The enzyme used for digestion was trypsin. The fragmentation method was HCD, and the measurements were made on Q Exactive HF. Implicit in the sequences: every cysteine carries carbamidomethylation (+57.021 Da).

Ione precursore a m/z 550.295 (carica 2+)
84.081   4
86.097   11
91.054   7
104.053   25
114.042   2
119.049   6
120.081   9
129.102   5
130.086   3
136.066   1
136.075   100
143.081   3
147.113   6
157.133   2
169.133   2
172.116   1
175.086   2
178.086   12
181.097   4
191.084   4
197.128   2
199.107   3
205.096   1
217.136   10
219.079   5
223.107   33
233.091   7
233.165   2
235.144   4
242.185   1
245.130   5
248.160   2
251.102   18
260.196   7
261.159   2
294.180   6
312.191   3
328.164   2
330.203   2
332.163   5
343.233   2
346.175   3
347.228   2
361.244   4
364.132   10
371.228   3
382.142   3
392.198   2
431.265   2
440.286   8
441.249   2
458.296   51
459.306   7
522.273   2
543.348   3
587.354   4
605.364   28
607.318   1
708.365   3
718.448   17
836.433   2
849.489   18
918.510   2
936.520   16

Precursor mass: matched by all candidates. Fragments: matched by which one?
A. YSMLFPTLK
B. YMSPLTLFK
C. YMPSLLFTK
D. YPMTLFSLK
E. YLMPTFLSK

A fits best. How many b and y ions does each candidate match? 10 for A, 5 for B, 3 for C, 4 for D and 3 for E.

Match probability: 99%
Peak labels: 136.075: imm(Y), 458.296: y4, 223.107: a2, 605.364: y5, 104.053: imm(M), 849.489: y7, 251.102: b2, 718.448: y6, 936.520: y8, 86.097: imm(L/I), 217.136: internal ML-28, 364.132: b3-18, 120.081: imm(F), 440.286: y4-18, 260.196: y2, 233.091: b2-18, 147.113: y1, 294.180: y5-18^2, 245.130: internal ML, 219.079: internal SM, 129.102: y1-18, 332.163: internal SML, 587.354: y5-18, 361.244: y3, 181.097: internal PT-18, 84.081: imm(K-17), 191.084: internal SM-28, 312.191: internal PTL, 130.086: y1-17, 199.107: internal PT, 382.142: b3, 346.175: internal FPT, 328.164: internal FPT-18, 343.233: y3-18, 261.159: internal LF, 918.510: y8-18, 233.165: internal LF-28, 392.198: internal MLF, 242.185: y2-18